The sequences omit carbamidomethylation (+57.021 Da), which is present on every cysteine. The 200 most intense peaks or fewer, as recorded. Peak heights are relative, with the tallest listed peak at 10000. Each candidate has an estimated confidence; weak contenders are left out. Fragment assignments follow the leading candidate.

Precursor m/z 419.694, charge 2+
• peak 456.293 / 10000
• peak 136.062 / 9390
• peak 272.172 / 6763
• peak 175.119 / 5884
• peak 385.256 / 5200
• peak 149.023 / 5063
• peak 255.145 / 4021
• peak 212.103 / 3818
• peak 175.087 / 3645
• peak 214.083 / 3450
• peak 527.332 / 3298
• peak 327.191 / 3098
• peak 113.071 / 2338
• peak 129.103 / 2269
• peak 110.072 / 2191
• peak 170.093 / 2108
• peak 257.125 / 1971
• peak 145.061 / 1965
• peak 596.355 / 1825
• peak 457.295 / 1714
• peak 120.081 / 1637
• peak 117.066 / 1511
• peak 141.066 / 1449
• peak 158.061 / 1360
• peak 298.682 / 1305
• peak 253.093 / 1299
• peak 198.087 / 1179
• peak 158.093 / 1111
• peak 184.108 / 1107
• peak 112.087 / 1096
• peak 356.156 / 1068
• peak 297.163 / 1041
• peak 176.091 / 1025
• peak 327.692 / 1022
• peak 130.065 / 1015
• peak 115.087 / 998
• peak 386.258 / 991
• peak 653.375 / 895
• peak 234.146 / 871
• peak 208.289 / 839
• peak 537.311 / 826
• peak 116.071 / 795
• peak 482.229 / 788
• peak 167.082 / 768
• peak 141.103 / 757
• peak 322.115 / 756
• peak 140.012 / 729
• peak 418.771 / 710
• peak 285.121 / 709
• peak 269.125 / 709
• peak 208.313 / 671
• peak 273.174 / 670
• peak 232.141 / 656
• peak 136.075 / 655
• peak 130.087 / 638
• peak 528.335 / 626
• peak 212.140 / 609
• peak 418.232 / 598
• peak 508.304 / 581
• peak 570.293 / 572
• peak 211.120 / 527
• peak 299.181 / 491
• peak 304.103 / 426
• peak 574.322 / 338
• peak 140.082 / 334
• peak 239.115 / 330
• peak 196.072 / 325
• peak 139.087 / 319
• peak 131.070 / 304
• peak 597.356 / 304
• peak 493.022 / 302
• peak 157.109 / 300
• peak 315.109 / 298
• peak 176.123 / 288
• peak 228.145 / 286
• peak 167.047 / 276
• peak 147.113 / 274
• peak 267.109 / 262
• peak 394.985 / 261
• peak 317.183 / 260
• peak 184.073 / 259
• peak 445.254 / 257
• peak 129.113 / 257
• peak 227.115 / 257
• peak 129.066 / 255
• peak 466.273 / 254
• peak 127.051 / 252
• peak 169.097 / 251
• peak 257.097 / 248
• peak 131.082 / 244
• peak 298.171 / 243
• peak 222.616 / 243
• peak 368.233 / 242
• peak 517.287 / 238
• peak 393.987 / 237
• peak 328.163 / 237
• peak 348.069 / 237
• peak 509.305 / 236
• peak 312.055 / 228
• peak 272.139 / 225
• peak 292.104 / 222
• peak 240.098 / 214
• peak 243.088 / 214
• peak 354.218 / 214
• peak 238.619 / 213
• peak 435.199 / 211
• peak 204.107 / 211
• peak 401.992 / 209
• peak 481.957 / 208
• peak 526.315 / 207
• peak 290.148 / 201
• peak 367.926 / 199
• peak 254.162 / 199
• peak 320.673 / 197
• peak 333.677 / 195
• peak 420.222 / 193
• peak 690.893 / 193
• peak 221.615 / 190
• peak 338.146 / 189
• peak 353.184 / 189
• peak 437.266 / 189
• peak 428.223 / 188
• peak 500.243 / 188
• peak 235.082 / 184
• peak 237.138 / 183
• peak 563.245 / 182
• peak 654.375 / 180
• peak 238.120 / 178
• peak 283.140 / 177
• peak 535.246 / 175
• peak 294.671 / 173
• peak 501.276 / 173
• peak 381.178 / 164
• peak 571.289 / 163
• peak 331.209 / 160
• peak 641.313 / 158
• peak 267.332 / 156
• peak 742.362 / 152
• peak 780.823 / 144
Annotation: immonium R-NH3 at 112.09; a2 at 117.07; b2-H2O at 127.05; immonium R at 129.11; b2 at 145.06; y1-H2O at 157.11; y1-NH3 at 158.09; y1 at 175.12; y1 iso1 at 176.12; b3-H3PO4 at 214.08; y2-H2O at 254.16; y2-NH3 at 255.15; y2 at 272.17; y2 iso1 at 273.17; b4-H3PO4 at 285.12; y6-H3PO4²⁺ at 298.68; y6-H3PO4²⁺ iso1 at 299.18; y7-H3PO4²⁺ at 327.19; y7-H3PO4²⁺ iso1 at 327.69; b5-H3PO4 at 356.16; y3-NH3 at 368.23; y3 at 385.26; y3 iso1 at 386.26; y4 at 456.29; y4 iso1 at 457.30; y5 at 527.33; y5 iso1 at 528.34; y6-H3PO4 at 596.36; y6-H3PO4 iso1 at 597.36; y7-H3PO4 at 653.38; y7-H3PO4 iso1 at 654.38
Candidate: SGS(+79.97)AALPR
Posterior probability: 0.99
Modified residues: phosphorylation on S3 | Monoisotopic mass: 837.3746 Da | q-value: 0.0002 | Species: Neurospora crassa | Neutral mass: 837.373 Da

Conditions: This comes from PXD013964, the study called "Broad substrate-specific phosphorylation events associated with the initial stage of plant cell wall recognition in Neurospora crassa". organism=Neurospora crassa. Sample details: strain: FGSC 2489; genotype: wild type; medium: Vogel's salts, pre-grown on 2% sucrose; treatment: D-xylose; dose: 2 mM; time: 2 minute; extract: IMAC phosphopeptide enrichment. Proteolysis was carried out with trypsin. Note that the instrument was Q Exactive.